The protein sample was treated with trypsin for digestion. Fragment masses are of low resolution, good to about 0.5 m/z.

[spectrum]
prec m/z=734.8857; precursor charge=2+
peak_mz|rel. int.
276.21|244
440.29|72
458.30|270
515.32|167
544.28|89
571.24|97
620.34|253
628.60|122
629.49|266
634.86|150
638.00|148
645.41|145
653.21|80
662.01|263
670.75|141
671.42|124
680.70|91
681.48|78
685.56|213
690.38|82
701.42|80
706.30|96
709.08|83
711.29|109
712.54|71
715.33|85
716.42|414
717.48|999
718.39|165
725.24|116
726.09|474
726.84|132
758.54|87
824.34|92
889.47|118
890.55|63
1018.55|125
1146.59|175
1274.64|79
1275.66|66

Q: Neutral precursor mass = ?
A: Taking the proton mass 1.00728 off the m/z and then multiplying by 2 gives 1467.757 Da.

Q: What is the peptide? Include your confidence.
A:
1. GHQQEMLTQIRK, 0.99

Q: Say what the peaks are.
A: y(4) at 544.28, y(5) at 645.41, y(6) at 758.54, y(7) at 889.47, y(8) at 1018.55, y(9) at 1146.59, y(10) at 1274.64, y(10) 2+ at 638.00, y(11) 2+ at 706.30, b(6) at 711.29, b(7) at 824.34, b(11) 2+ at 662.01, precursor-H2O 2+ at 726.09, precursor-NH3 2+ at 726.84, y(7) isotope at 890.55, y(10) isotope at 1275.66